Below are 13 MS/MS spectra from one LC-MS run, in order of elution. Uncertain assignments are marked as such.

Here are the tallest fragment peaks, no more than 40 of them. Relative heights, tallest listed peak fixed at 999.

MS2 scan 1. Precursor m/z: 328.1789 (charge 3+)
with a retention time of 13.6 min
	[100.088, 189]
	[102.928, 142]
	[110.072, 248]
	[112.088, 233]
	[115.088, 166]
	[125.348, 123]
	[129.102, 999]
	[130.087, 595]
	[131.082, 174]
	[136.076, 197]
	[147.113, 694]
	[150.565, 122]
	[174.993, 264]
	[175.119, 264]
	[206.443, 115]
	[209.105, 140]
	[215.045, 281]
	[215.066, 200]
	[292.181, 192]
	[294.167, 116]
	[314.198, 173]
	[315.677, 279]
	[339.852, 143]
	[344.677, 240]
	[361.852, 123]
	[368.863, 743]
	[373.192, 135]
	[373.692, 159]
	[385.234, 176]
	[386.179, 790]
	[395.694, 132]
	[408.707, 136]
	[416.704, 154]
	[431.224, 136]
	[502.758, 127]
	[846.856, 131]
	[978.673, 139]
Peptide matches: unknown

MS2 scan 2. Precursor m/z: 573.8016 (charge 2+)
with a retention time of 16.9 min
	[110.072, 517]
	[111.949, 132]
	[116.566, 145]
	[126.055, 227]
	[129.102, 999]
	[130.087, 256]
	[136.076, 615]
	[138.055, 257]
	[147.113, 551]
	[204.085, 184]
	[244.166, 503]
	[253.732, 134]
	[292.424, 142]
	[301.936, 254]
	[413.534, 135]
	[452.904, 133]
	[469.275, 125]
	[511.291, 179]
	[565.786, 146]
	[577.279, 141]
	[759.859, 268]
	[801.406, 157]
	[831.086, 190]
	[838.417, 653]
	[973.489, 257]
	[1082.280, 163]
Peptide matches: no confident match

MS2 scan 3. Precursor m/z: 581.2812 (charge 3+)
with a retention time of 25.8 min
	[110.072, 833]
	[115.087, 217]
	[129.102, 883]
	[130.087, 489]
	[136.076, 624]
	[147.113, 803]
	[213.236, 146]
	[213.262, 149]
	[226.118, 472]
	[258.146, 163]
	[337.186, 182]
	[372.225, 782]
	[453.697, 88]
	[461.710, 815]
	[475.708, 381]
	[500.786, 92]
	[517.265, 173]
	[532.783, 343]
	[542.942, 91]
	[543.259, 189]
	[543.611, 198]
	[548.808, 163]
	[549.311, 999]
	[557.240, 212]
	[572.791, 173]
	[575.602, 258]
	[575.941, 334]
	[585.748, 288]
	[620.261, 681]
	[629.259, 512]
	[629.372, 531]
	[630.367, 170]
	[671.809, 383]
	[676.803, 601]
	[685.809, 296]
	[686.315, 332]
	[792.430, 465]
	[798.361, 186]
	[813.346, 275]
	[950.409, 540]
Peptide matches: unknown

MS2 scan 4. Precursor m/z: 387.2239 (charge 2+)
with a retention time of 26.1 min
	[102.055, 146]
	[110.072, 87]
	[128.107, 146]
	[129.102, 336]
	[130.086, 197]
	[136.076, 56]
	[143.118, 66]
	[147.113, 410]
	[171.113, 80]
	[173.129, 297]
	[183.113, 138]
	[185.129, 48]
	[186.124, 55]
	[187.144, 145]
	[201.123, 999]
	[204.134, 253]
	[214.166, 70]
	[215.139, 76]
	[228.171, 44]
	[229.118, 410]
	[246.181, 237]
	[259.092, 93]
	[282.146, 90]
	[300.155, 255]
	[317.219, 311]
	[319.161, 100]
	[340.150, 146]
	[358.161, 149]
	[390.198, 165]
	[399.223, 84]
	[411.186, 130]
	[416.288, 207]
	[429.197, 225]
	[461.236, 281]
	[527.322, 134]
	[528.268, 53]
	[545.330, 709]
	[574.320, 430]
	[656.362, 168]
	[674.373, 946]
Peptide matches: {"VEEVAVK": 0.95}
Modified residues: none
Precursor mass error: +0.2 ppm
Fragment assignments:
102.055  imm(E)
129.102  y1-H2O
130.086  y1-NH3
143.118  VA-CO internal
147.113  y1
171.113  VA internal
201.123  a2
228.171  y2-H2O
229.118  b2
246.181  y2
259.092  EE internal
282.146  EVA-H2O internal
300.155  EVA internal
317.219  y3
340.150  b3-H2O
358.161  b3
399.223  EVAV internal
416.288  y4
429.197  EEVA internal
527.322  y5-H2O
528.268  b5
545.330  y5
656.362  y6-H2O
674.373  y6

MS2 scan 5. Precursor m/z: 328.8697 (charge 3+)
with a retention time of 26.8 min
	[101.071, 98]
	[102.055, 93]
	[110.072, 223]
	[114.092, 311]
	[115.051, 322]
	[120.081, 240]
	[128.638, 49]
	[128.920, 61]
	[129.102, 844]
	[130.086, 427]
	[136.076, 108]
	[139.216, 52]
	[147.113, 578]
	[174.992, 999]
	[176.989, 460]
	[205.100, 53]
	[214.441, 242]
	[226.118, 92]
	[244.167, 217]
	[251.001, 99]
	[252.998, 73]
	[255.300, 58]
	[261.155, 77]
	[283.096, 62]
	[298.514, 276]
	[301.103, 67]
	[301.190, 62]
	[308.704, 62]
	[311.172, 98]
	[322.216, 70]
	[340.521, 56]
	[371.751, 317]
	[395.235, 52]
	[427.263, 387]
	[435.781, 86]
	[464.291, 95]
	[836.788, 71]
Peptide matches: {"GGQVRILNK": 0.99}
Modified residues: none
Precursor mass error: -0.3 ppm
Fragment assignments:
101.071  imm(Q)
115.051  b2
129.102  y1-H2O
130.086  y1-NH3
147.113  y1
244.167  y4++
261.155  y2
322.216  y5++
371.751  y6++
427.263  y7-NH3++
435.781  y7++
464.291  y8++

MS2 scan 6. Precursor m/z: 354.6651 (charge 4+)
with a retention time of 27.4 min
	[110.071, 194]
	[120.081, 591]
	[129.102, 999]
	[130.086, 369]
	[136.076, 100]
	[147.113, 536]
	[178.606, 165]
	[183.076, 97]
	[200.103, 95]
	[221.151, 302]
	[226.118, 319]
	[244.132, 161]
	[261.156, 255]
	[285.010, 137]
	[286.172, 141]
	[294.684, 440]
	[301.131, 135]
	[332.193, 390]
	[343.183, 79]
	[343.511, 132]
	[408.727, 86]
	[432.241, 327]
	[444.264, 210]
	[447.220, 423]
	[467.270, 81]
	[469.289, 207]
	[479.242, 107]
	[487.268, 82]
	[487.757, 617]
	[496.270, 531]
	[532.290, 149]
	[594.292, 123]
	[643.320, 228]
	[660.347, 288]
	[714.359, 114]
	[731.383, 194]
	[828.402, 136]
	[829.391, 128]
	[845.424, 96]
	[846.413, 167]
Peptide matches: no reliable match

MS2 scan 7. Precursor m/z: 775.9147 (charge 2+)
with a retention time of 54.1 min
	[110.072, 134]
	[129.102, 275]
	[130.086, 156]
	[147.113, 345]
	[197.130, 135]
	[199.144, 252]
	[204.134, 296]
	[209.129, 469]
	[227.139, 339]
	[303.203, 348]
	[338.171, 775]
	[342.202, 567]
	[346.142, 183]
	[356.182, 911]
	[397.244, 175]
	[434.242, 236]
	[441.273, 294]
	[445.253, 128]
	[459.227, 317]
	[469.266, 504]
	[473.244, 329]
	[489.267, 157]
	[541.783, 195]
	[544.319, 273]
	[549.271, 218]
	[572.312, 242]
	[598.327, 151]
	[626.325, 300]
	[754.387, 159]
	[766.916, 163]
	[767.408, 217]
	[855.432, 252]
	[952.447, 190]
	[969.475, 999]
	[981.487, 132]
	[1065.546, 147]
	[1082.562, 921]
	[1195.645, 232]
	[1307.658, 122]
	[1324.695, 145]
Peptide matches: unassigned

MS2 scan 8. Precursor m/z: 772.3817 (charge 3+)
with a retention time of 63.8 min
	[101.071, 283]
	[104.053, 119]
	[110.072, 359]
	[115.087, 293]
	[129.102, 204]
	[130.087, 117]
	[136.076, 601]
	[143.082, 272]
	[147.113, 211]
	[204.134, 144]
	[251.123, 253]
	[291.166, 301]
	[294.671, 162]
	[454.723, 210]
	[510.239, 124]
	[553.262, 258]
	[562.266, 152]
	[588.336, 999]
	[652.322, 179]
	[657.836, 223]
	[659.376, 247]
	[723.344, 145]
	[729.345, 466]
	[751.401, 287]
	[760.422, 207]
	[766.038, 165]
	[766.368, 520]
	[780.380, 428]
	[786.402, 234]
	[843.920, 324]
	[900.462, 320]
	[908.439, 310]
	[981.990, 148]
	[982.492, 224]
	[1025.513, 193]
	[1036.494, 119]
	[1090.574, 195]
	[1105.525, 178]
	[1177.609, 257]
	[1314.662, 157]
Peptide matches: unidentified
Several fragments fit a peptide of similar m/z: AAVSHWQQQSYLDSGIHSGATTTAPSLSGK (4+), giving b2 143.082, y1 147.113, y2 204.134, y3 291.166, y6 588.336, b6 652.322, y7 659.376, y8 760.422, b7 780.380, b8 908.439, b9 1036.494, y12 1090.574, y13 1177.609, y14 1314.662

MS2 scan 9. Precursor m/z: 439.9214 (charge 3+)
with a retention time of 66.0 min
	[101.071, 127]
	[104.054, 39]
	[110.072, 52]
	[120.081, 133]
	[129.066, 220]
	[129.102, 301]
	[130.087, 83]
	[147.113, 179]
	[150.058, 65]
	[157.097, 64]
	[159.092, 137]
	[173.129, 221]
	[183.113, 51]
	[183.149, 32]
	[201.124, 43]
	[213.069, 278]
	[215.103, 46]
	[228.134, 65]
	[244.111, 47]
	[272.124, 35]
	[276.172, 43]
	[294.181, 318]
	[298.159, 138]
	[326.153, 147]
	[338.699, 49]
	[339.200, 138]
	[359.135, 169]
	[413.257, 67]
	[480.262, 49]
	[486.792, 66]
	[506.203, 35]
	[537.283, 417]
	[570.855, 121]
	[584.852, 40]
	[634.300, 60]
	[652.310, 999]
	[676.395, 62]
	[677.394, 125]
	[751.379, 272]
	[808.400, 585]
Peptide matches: no confident match
Several fragments fit a peptide of similar m/z: AGVDGWFK (2+), giving b2 129.066, y1 147.113, b3 228.134, y2 294.181, y3 480.262, y4 537.283, y5 652.310, y6 751.379, y7 808.400

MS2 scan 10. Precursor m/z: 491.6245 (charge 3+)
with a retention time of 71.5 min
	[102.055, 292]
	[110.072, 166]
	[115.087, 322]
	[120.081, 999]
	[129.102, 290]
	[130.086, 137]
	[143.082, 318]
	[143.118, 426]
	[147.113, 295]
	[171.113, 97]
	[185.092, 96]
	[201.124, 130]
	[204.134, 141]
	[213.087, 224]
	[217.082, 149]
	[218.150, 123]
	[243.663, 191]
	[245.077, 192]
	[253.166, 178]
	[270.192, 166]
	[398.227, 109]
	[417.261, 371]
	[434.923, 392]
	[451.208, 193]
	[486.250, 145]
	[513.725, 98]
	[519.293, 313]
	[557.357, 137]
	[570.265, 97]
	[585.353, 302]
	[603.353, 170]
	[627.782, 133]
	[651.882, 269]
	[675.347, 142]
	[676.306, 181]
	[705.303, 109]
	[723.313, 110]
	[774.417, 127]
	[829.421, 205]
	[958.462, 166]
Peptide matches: {"GLPQSRLNVIFTK": 0.65}
Fragment assignments:
120.081  imm(F)
129.102  y1-H2O
130.086  y1-NH3
143.118  a2
147.113  y1
171.113  b2
434.923  y11+++
603.353  y10++
651.882  y11++

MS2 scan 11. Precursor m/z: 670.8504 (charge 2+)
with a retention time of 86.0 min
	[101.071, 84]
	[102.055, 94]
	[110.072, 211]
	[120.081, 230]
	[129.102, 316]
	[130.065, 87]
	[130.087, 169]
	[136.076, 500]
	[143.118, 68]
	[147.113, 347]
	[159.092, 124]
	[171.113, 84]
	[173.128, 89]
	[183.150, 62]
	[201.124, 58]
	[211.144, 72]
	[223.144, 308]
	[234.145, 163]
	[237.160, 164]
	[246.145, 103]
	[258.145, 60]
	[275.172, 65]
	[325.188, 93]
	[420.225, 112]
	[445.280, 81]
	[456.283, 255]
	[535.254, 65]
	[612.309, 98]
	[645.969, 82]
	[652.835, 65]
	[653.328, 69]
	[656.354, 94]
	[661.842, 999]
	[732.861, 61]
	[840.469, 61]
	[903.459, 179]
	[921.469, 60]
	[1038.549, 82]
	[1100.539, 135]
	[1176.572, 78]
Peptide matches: no peptide assigned

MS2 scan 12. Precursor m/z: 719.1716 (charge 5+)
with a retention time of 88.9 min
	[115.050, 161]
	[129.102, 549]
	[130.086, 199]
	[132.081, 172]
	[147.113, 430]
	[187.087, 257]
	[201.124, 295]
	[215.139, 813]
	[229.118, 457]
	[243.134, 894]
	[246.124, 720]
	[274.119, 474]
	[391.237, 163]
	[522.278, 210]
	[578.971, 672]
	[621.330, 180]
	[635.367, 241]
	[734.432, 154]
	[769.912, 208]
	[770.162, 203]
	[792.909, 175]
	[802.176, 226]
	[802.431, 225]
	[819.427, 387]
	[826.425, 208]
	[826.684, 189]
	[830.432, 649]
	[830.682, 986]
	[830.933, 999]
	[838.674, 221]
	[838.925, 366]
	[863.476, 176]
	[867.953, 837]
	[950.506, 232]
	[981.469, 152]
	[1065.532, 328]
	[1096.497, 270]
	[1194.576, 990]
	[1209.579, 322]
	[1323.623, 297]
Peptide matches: no confident match
Several fragments fit a peptide of similar m/z: IEEDSEVLMMIK (2+), giving y1 147.113, b2 243.134, y3 391.237, y4 522.278, y6 734.432, y7 863.476, y8 950.506, y9 1065.532, y10 1194.576, y11 1323.623

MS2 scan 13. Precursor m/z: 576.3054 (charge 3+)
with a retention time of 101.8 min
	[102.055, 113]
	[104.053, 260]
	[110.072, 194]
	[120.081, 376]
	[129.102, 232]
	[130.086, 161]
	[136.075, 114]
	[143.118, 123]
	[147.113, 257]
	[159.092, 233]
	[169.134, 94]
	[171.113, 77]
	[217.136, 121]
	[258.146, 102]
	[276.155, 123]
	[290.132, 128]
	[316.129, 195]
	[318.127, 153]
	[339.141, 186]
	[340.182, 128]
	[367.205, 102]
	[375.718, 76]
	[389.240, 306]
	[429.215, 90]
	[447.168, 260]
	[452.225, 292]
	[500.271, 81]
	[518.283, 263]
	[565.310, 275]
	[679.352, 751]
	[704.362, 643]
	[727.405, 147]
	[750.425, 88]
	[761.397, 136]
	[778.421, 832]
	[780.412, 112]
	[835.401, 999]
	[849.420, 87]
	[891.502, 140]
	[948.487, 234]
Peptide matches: {"TGVFICVDVVFSAIEK": 0.65}
Fragment assignments:
102.055  imm(E)
120.081  imm(F)
129.102  y1-H2O
130.086  y1-NH3
147.113  y1
258.146  b3
276.155  y2
389.240  y3
835.401  b8

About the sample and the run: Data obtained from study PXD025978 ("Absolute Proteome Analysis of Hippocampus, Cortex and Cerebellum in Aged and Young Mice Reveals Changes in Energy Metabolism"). The specimen is from Mus musculus. Brain regions lysed in SDS; MED FASP digestion with LysC then trypsin without cysteine alkylation; LC-MS/MS on Q Exactive HF; MaxQuant analysis with total protein approach quantification. Recorded for this sample: strain: C57BL/10J; extract: SDS lysate, MED FASP LysC and trypsin digest. Enzyme used for proteolysis: trypsin. For these measurements the instrument was Q Exactive HF and fragmentation was done by HCD.